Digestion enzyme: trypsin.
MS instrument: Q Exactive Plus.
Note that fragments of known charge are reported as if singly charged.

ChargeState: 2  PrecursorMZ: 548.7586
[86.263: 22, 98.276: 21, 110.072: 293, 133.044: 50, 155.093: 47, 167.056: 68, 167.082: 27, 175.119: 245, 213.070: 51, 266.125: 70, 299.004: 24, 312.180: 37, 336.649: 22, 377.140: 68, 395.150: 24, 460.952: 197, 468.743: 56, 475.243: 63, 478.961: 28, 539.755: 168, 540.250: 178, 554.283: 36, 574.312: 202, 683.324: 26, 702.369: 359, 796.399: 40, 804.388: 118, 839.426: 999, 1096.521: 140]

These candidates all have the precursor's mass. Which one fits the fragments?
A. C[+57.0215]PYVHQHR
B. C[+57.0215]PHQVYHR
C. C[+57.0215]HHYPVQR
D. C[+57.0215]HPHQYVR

B - C[+57.0215]PHQVYHR. In terms of matched b and y ions, the counts are 4 for A, 8 for B, 2 for C and 4 for D.

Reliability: 99%
Fragment ions: 110.072 [immonium H]; 133.044 [a1]; 175.119 [y1]; 266.125 [int HQ]; 312.180 [y2]; 377.140 [b3-H2O]; 395.150 [b3]; 468.743 [y7^2]; 475.243 [y3]; 539.755 [parent-H2O^2]; 540.250 [parent-NH3^2]; 574.312 [y4]; 702.369 [y5]; 839.426 [y6]